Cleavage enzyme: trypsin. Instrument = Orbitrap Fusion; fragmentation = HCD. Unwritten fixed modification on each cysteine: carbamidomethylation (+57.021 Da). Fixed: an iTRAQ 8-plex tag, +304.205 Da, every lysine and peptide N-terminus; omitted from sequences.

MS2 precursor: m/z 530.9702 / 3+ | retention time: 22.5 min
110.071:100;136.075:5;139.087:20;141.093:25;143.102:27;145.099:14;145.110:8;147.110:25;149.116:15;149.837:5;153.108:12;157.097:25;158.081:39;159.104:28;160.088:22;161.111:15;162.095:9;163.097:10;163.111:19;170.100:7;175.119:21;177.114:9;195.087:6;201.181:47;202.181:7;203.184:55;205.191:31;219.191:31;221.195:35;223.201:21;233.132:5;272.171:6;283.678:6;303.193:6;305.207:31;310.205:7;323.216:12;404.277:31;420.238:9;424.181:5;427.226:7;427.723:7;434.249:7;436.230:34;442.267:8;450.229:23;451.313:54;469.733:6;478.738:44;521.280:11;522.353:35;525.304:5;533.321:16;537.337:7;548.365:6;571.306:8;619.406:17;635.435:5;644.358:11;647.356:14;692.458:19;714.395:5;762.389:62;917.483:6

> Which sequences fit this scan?
VENDHGIAK
Match confidence: very strong

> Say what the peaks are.
* 110.071 = immonium H
* 404.277 = b1
* 450.229 = b5++
* 451.313 = y1
* 469.733 = b6-H2O++
* 478.738 = b6++
* 521.280 = y7-NH3++
* 522.353 = y2
* 533.321 = b2
* 635.435 = y3
* 647.356 = b3
* 692.458 = y4
* 762.389 = b4